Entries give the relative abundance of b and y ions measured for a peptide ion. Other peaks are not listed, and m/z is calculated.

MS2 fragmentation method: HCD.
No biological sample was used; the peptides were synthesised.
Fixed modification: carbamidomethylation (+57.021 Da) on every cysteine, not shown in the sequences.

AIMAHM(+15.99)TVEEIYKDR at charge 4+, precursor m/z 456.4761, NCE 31
-----
175.119 / 30 <y1>
185.128 / 29 <b2>
290.146 / 14 <y2>
291.156 / 24 <y4++>
347.698 / 13 <y5++>
412.219 / 12 <y6++>
418.241 / 32 <y3>
476.740 / 7 <y7++>
479.566 / 47 <y11+++>
503.245 / 13 <y12+++>
546.925 / 39 <y13+++>
576.798 / 16 <y9++>
581.304 / 100 <y4>
650.316 / 12 <y10++>
694.388 / 32 <y5>
718.846 / 13 <y11++>
754.364 / 6 <y12++>
823.431 / 28 <y6>
952.473 / 28 <y7>
-----

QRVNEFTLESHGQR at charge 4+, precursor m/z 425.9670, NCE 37
-----
175.119 / 69 <y1>
249.133 / 40 <y4++>
285.167 / 25 <b2>
292.649 / 31 <y5++>
303.178 / 5 <y2>
357.170 / 13 <y6++>
360.199 / 89 <y3>
384.235 / 14 <b3>
413.712 / 28 <y7++>
464.236 / 21 <y8++>
497.258 / 36 <y4>
498.278 / 41 <b4>
584.290 / 100 <y5>
627.321 / 55 <b5>
713.333 / 100 <y6>
826.417 / 25 <y7>
927.464 / 8 <y8>
-----

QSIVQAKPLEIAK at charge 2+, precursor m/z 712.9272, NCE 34
-----
147.113 / 66 <y1>
216.098 / 45 <b2>
218.150 / 40 <y2>
329.182 / 55 <b3>
331.234 / 22 <y3>
428.250 / 10 <b4>
460.277 / 10 <y4>
548.840 / 10 <y10++>
670.413 / 100 <y6>
798.508 / 28 <y7>
869.545 / 41 <y8>
997.604 / 28 <y9>
1096.672 / 32 <y10>
-----

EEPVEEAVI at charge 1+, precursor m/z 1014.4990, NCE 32
-----
259.092 / 61 <b2>
356.145 / 20 <b3>
455.214 / 100 <b4>
584.256 / 16 <b5>
784.336 / 32 <b7>
-----

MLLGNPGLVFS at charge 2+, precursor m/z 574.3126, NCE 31
-----
106.050 / 14 <y1>
253.118 / 100 <y2>
683.354 / 28 <b7>
796.439 / 59 <b8>
895.507 / 20 <b9>
-----

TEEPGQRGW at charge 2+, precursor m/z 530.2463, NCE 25
-----
205.097 / 2 <y1>
231.098 / 51 <b2>
262.119 / 2 <y2>
302.154 / 2 <y5++>
350.680 / 27 <y6++>
360.140 / 27 <b3>
415.201 / 5 <y7++>
418.220 / 4 <y3>
457.193 / 1 <b4>
479.723 / 1 <y8++>
546.278 / 1 <y4>
603.300 / 7 <y5>
642.273 / 1 <b6>
700.353 / 100 <y6>
798.374 / 1 <b7>
829.395 / 33 <y7>
855.396 / 1 <b8>
958.438 / 1 <y8>
-----

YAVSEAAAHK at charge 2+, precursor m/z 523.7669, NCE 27
-----
147.113 / 5 <y1>
235.108 / 100 <b2>
284.172 / 10 <y2>
334.176 / 18 <b3>
355.209 / 5 <y3>
357.182 / 4 <y7++>
406.717 / 46 <y8++>
421.208 / 5 <b4>
426.246 / 7 <y4>
442.235 / 18 <y9++>
497.283 / 17 <y5>
550.251 / 2 <b5>
626.326 / 19 <y6>
692.325 / 2 <b7>
713.358 / 95 <y7>
763.362 / 2 <b8>
812.426 / 68 <y8>
883.463 / 19 <y9>
900.421 / 4 <b9>
-----

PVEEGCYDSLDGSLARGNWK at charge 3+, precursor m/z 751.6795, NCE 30
-----
147.113 / 19 <y1>
197.128 / 90 <b2>
326.171 / 42 <b3>
333.192 / 14 <y2>
455.214 / 22 <b4>
494.770 / 32 <y9++>
504.257 / 7 <y4>
552.283 / 6 <y10++>
608.825 / 8 <y11++>
652.341 / 28 <y12++>
660.358 / 8 <y5>
672.266 / 12 <b6>
709.855 / 14 <y13++>
731.395 / 18 <y6>
791.386 / 26 <y14++>
844.479 / 6 <y7>
871.402 / 14 <y15++>
899.912 / 66 <y16++>
931.511 / 8 <y8>
960.923 / 8 <b18++>
964.434 / 48 <y17++>
988.532 / 47 <y9>
1028.955 / 100 <y18++>
1078.489 / 31 <y19++>
1103.559 / 35 <y10>
1216.643 / 10 <y11>
1303.675 / 13 <y12>
1418.702 / 10 <y13>
-----

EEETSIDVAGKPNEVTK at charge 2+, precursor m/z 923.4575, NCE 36
-----
147.113 / 7 <y1>
248.160 / 19 <y2>
259.092 / 25 <b2>
347.229 / 8 <y3>
388.135 / 16 <b3>
476.271 / 2 <y4>
489.183 / 3 <b4>
521.798 / 1 <y10++>
576.215 / 4 <b5>
579.312 / 4 <y11++>
590.314 / 4 <y5>
679.370 / 2 <y13++>
687.367 / 100 <y6>
729.894 / 2 <y14++>
804.326 / 3 <b7>
815.462 / 10 <y7>
872.484 / 35 <y8>
943.521 / 47 <y9>
1042.589 / 17 <y10>
1157.616 / 34 <y11>
1270.700 / 10 <y12>
1357.732 / 7 <y13>
-----

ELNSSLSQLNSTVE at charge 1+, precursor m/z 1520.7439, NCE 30
-----
243.134 / 21 <b2>
357.177 / 42 <b3>
444.209 / 32 <b4>
531.241 / 29 <b5>
549.251 / 13 <y5>
644.325 / 55 <b6>
731.357 / 26 <b7>
790.394 / 17 <y7>
859.416 / 77 <b8>
972.500 / 100 <b9>
1086.543 / 22 <b10>
-----